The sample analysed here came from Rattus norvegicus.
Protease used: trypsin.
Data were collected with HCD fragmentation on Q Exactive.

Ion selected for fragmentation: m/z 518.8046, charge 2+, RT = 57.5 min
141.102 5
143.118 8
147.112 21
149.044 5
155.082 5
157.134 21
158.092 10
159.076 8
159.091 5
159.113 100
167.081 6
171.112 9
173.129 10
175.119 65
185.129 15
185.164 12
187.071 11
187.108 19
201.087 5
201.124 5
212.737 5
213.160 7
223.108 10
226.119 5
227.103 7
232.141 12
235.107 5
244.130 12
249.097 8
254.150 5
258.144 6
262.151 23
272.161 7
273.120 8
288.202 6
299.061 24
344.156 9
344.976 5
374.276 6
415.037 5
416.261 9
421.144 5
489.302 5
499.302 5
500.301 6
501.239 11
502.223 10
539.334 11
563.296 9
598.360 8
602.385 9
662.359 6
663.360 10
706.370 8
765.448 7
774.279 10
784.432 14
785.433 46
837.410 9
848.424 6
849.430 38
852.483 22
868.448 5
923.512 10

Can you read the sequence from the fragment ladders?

Since the precursor at m/z 518.8046 has charge 2+, its neutral mass is 1035.595 Da.

y series from the C-terminal end, starting value H2O + H+ (19.018):
y1 147.112: +128.094 = K
y3 374.276: +227.164 = tentatively K + V, order unknown
y4 489.302: +115.026 = D
y5 602.385: +113.083 = L/I
y6 765.448: +163.063 = Y
y7 852.483: +87.035 = S
y8 923.512: +71.029 = A
Intact peptide (MH+) less the final y ion: 113.09 = L/I

The b-ion series, read from the N-terminus, with a start of 1.007 (one proton):
b2 185.129: +184.122 = tentatively A + L/I, order unknown
b3 272.161: +87.032 = S

Together the steps give LASYLD<gap 227.164>K, with each open stretch written as its mass. Mass does not tell L from I, so L stands for either.

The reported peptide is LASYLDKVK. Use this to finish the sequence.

227.164: KV, 227.163 by calculation
Its calculated mass is 1035.596 Da, and the precursor gives 1035.595.

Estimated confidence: near certain
Assignments:
- 147.112: y1
- 157.134: a2
- 185.129: b2
- 254.150: b3-H2O
- 272.161: b3
- 374.276: y3
- 489.302: y4
- 602.385: y5
- 765.448: y6
- 852.483: y7
- 923.512: y8